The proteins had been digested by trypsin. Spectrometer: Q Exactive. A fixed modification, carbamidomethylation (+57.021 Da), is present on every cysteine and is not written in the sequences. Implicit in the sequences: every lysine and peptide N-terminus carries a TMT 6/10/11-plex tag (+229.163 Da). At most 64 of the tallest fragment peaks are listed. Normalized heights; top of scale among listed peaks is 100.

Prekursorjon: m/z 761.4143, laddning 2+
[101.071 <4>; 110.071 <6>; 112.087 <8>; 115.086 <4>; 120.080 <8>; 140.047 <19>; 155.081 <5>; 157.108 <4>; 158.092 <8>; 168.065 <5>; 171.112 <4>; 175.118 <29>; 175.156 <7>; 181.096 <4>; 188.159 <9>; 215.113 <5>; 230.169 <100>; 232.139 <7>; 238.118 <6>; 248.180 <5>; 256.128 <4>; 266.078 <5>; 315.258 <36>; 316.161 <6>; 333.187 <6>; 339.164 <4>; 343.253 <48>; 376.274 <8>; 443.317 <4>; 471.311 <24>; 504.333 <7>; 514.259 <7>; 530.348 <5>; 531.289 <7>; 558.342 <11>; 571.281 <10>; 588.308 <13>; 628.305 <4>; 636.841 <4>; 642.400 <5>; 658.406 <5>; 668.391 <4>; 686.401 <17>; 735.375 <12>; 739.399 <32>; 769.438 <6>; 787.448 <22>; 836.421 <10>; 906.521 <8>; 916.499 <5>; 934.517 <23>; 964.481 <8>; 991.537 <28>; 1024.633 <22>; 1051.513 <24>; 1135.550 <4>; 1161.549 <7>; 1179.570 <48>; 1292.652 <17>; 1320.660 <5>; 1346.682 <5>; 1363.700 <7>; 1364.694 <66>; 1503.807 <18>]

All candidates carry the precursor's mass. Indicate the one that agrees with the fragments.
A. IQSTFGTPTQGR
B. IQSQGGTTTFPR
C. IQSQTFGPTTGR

Option C. Count of matched b and y ions: 8 for A, 9 for B and 17 for C.

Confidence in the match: 99%
Peak labels: imm(Q) at 101.071, imm(R-NH3) at 112.087, imm(F) at 120.080, int GP at 155.081, y1-H2O at 157.108, y1-NH3 at 158.092, y1 at 175.118, y2-NH3 at 215.113, whole tag at 230.169, y2 at 232.139, int GPT-H2O at 238.118, int GPT at 256.128, a1 at 315.258, y3-NH3 at 316.161, y3 at 333.187, b1 at 343.253, a2 at 443.317, b2 at 471.311, y5-NH3 at 514.259, a3 at 530.348, y5 at 531.289, b3 at 558.342, y6-NH3 at 571.281, y6 at 588.308, a4 at 658.406, b4-H2O at 668.391, b4 at 686.401, y7 at 735.375, b5-H2O at 769.438, b5 at 787.448, y8 at 836.421, a6 at 906.521, b6-H2O at 916.499, b6 at 934.517, y9 at 964.481, b7 at 991.537, y10 at 1051.513, y11 at 1179.570